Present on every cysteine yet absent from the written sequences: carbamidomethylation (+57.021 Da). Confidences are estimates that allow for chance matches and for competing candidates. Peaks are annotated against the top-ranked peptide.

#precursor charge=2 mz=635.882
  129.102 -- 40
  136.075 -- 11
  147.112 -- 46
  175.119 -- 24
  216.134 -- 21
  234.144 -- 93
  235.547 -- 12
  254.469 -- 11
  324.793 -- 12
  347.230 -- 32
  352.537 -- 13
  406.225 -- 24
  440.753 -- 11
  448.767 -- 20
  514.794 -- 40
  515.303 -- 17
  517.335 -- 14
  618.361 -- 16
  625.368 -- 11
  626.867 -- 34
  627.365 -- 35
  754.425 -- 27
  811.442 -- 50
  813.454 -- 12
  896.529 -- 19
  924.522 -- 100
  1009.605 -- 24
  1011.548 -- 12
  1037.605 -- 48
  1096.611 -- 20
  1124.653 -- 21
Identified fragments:
147.112 → y1
234.144 → y2
347.230 → y3
517.335 → y5
625.368 → b5
754.425 → b6
811.442 → b7
406.225 → b7^2
924.522 → b8
1037.605 → b9
1124.653 → b10
129.102 → y1-H2O
216.134 → y2-H2O
896.529 → a8
626.867 → p-H2O^2
627.365 → p-NH3^2
Proposed peptide: QRQVIEGIISK
Probability: 0.90
Chemical formula: C55H99N17O17; Bonds covered: 6 of 10; From protein: Polyisoprenyl-teichoic acid--peptidoglycan teichoic acid transferase TagU (tagU, A0ABM5M1T4); Measured neutral mass: 1269.749 Da

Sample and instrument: Sample organism: Bacillus atrophaeus ATCC 9372. Sample conditions: strain: ATCC 9372; material: spores; extract: SDS-PAGE single band, trypsin digest. Protein cleavage by trypsin. The instrument was Q Exactive HF.